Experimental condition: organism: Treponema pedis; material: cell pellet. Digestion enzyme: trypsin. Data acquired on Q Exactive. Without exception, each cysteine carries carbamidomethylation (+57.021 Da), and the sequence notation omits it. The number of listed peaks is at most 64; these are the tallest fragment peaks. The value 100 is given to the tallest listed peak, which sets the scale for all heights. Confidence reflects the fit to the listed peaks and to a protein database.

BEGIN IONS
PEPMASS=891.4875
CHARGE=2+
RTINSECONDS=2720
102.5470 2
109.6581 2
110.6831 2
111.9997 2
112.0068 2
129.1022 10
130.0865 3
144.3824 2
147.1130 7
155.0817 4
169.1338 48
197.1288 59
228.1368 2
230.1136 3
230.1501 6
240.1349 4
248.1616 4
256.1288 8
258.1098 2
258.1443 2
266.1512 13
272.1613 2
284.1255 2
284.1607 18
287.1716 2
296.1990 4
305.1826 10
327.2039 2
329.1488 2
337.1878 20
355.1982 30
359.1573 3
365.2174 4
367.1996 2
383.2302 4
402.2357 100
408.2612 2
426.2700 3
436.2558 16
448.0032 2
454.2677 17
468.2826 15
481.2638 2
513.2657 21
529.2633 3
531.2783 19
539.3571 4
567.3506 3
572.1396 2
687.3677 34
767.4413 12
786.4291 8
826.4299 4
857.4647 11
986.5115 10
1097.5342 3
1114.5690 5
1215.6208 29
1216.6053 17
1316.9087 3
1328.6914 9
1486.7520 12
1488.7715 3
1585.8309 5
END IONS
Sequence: VPVSAITQEAVGVEPGTK
Probability: 0.99
Chemical formula: C78H132N20O27
Calculated monoisotopic mass: 1780.9571 Da
Precursor mass error: +1.9 ppm
Intensity explained: 88%
Stretches of unproven order: V1-P2, G12-V13
Annotation: 402.2357: y4, 197.1288: b2, 169.1338: a2, 687.3677: y7, 355.1982: internal-PVSA, 1215.6208: y12, 513.2657: y5-H2O, 531.2783: y5, 284.1607: internal-PVS, 454.2677: b5, 436.2558: b5-H2O, 468.2826: internal-PVSAI, 266.1512: internal-PVS-H2O, 1486.7520: y15, 857.4647: y9, 986.5115: y10, 305.1826: y3, 129.1022: y1-H2O, 1328.6914: y13, 786.4291: y8, 256.1288: internal-PGT, 147.1130: y1, 230.1501: y2-H2O, 1114.5690: y11, 1585.8309: y16, 539.3571: a6, 383.2302: b4, 365.2174: b4-H2O, 248.1616: y2, 296.1990: b3, 240.1349: internal-VSA-H2O, 155.0817: internal-PG, 130.0865: y1-NH3, 1097.5342: y11-NH3, 426.2700: a5, 359.1573: internal-TQE, 230.1136: internal-TQ, 567.3506: b6, 329.1488: internal-QEA, 327.2039: internal-AVGV, 272.1613: internal-SAI, 287.1716: y3-H2O, 284.1255: internal-EPG, 228.1368: internal-AVG, 258.1443: internal-VSA, 258.1098: internal-QE